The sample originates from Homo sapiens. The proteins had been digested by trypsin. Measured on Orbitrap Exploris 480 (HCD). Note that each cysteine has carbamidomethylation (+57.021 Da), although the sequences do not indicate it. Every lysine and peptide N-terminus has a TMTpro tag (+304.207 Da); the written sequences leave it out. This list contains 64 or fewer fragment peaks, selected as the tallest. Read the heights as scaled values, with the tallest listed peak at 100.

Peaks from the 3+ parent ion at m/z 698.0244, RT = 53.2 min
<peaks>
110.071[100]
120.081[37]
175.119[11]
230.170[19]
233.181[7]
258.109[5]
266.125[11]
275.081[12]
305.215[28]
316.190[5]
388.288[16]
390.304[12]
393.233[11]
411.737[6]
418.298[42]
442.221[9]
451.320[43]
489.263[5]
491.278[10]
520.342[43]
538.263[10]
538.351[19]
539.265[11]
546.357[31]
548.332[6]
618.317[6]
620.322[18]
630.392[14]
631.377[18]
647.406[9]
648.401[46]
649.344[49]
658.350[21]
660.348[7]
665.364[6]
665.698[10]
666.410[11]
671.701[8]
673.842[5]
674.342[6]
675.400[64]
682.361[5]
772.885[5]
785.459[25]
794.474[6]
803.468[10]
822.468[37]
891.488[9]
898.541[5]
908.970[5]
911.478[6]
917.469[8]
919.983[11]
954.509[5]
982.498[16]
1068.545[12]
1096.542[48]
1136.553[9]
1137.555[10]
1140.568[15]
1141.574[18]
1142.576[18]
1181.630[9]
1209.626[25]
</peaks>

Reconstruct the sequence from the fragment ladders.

Given a precursor m/z of 698.0244 and a charge of 3+, the neutral mass equals 2091.051 Da.

Beginning at a proton (1.007), read the b ions from the N-terminus:
b1 418.298: +417.291 = L/I with the terminal +304.21
b2 546.357: +128.059 = Q
b3 675.400: +129.043 = E
b4 822.468: +147.068 = F
b5 982.498: +160.030 = C(+57.02)
b6 1096.542: +114.044 = N
b7 1209.626: +113.084 = L/I
What remains between the final b ion and the whole peptide (MH+, less water)? 864.42 = a gap of unknown composition

The steps fix LQEFCNL[864.42], where a mass stands for residues that they leave open. L = Leu or Ile.

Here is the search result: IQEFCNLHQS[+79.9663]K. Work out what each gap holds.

864.42 Da is HQS[+79.9663]K[+304.2071], whose residues add up to 864.418.
Calculated mass 2091.047 Da; observed 2091.051 Da.

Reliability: firm, 99%
Fragment ions: 110.071 immonium H | 675.400 b3 | 1096.542 b6 | 648.401 y3-H3PO4 | 451.320 y1 | 520.342 y2-H3PO4 | 418.298 b1 | 120.081 immonium F | 822.468 b4 | 546.357 b2 | 305.215 intact tag | 1209.626 b7 | 785.459 y4-H3PO4 | 982.498 b5 | 275.081 CN internal | 1068.545 a6 | 390.304 a1 | 266.125 HQ internal | 393.233 y4-H3PO4^2 | 665.698 precursor-H3PO4^3 13C | 647.406 a3 | 442.221 y4^2 | 1181.630 a7 | 660.348 y8-H3PO4^2 | 618.317 y2 | 665.364 precursor-H3PO4^3 | 794.474 a4 | 674.342 b8^2 13C | 258.109 QE internal | 954.509 a5 | 898.541 y5-H3PO4 | 673.842 b8^2